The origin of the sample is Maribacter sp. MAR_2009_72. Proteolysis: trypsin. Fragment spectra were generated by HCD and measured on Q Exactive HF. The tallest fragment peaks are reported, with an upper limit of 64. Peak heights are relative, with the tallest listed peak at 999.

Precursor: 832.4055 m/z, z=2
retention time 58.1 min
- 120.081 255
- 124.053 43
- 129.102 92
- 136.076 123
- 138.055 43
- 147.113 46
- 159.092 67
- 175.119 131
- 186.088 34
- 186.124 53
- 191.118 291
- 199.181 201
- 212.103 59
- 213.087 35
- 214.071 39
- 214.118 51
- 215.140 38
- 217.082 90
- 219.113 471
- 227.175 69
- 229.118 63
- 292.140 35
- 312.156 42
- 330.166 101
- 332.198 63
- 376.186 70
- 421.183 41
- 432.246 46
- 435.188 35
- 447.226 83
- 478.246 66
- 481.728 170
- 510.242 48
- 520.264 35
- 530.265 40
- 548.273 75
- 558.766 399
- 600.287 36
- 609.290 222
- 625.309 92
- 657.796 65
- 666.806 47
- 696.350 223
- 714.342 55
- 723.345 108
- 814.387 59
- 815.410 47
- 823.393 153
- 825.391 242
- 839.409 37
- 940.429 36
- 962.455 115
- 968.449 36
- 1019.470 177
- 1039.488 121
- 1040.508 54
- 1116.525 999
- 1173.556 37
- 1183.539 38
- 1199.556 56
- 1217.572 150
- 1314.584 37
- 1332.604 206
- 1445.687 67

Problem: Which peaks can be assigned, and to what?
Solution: y1 +R (175.12) | y4 +TAM (478.25) | y5 +F (625.31) | y6 +A (696.35) | y7 +E (825.39) | y8 +H (962.46) | y8++ (481.73) | y9 +G (1019.47) | y9++ (510.24) | y10 +P (1116.53) | y10++ (558.77) | y11 +T (1217.57) | y11++ (609.29) | y12 +D (1332.60) | y12++ (666.81) | y13 +L (1445.69) | y13++ (723.35) | b2 +AF (219.11) | b3 +L (332.20) | b4 +D (447.23) | b5 +T (548.27) | b8 +PGH (839.41) | b9 +E (968.45) | b10 +A (1039.49) | y11-H2O (1199.56) | y11-H2O++ (600.29) | y12-H2O (1314.58) | y12-H2O++ (657.80) | y13-H2O++ (714.34) | b5-H2O (530.27) | a2 (191.12) | precursor-H2O++ (823.39) | internal DT (217.08) | internal LD (229.12) | internal PGH (292.14) | internal LDT-H2O (312.16) | internal LDT (330.17) | internal FLD (376.19) | internal PGHE (421.18) | imm. F (120.08)

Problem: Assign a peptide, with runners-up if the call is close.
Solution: AFLDTPGHEAFTAMR, strong

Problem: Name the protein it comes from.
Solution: Translation initiation factor IF-2 (infB, A0A1H4MT72, Maribacter dokdonensis), residues 490 to 504.

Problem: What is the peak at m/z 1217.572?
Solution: Ion: y11. m/z: 1217.572. Corresponds to the last 11 residues (TPGHEAFTAMR), charge 1+.